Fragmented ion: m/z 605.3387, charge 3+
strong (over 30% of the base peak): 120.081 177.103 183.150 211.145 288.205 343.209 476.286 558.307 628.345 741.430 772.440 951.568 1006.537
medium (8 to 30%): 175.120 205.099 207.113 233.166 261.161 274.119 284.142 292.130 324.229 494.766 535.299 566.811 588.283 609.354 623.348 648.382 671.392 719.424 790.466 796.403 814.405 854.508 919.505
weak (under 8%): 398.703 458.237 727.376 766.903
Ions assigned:
175.120	y1 +R
535.299	y4 +VNF
648.382	y5 +I
719.424	y6 +A
790.466	y7 +A
727.376	b6
814.405	b7 +S
796.403	b7-H2O
398.703	b7-H2O++
1006.537	b9-H2O
120.081	imm(F)
Putative peptide: QRAELESPLAAIVNFR
Confidence: fairly high, 90%
Not ruled out: nothing close
Modifications: none; Monoisotopic mass: 1812.9846 Da; Mass error: +5.3 ppm; Backbone bonds with an ion: 7 of 15; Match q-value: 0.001; Protein match: Aminopeptidase P family protein (C3Y92_10295, A0A4P6HK56); Observed mass: 1812.994 Da; Residues the ladder does not order: Q1-E6, P8-L9, V13-F15
Looks chimeric with: GFSFTIPAGWK, charge 2, m/z 605.82; its peaks: b2 205.099, b3 292.130, y5 558.307, y6 671.392, y7 772.440, y8 919.505

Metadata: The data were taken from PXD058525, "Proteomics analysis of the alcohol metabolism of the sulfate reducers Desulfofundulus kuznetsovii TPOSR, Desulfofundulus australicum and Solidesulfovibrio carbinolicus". Experimental condition: material: cells; genotype: wild type; treatment: electron donor: methanol; dose: 20 mM; medium: sulfate basal medium with cobalt and vitamin B12; time: mid-exponential phase. Proteins were cut into peptides with trypsin. The fragmentation method was HCD, and the measurements were made on Orbitrap Exploris 480.